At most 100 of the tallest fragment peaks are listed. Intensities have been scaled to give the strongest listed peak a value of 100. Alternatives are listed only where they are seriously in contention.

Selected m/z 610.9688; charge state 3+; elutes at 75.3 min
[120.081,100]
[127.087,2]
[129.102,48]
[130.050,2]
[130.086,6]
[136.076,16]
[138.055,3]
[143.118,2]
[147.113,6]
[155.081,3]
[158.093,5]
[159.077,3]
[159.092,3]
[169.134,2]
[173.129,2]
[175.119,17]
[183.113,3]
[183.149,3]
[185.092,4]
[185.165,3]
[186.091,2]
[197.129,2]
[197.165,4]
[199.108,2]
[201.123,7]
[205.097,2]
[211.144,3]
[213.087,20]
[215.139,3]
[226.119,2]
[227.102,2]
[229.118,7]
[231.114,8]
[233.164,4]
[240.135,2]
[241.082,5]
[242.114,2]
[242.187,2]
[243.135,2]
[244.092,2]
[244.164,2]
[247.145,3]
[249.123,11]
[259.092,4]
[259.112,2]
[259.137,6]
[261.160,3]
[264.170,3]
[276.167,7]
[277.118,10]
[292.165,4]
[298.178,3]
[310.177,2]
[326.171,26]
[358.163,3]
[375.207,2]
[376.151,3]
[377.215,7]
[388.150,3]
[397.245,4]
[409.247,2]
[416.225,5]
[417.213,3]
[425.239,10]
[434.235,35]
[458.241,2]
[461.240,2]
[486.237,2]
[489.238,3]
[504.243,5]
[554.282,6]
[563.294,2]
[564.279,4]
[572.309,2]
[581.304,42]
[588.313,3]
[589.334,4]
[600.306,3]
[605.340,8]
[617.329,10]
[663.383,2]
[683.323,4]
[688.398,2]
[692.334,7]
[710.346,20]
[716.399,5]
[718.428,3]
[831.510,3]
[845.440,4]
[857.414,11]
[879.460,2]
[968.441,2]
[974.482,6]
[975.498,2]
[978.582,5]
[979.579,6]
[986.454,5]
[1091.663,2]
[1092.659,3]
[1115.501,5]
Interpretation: KYPDIVEEFEFGTTR - near certain
PTMs: none | Error: +0.5 ppm | Intensity explained: 70% | From protein: Zinc carboxypeptidase family protein (TDE_0399, Q73QP4) | Residues: 16-30 | Neutral mass: 1829.885 Da
Peak labels:
imm. F: 120.081
imm. Y: 136.076
y1-NH3: 158.093
internal-GT: 159.077
y1: 175.119
internal-PD-CO: 185.092
internal-DI-CO: 201.123
internal-FG: 205.097
internal-PD: 213.087
internal-DI: 229.118
internal-EE-H2O: 241.082
internal-EF-CO: 249.123
internal-EE: 259.092
y2-NH3: 259.137
a2: 264.170
y2: 276.167
internal-EF: 277.118
b2: 292.165
internal-PDI: 326.171
internal-VEE: 358.163
internal-YPD: 376.151
y3: 377.215
y4-H2O: 416.225
y4-NH3: 417.213
internal-PDIV: 425.239
y4: 434.235
b4-H2O: 486.237
b4: 504.243
internal-PDIVE: 554.282
y5-H2O: 563.294
y5-NH3: 564.279
y5: 581.304
a5: 589.334
b5-NH3: 600.306
b5: 617.329
internal-PDIVEE: 683.323
a6: 688.398
y6-H2O: 692.334
y6: 710.346
b6: 716.399
b7: 845.440
y7: 857.414
y8-H2O: 968.441
b8: 974.482
y8: 986.454
y9: 1115.501

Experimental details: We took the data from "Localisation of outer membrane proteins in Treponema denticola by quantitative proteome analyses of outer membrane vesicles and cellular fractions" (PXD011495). The sample was sourced from Treponema denticola ATCC 35405. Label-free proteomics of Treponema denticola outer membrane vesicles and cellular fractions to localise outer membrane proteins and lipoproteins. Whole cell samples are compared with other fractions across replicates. Proteins were subjected to digestion with trypsin. The mass spectrometer used for acquisition was Q Exactive.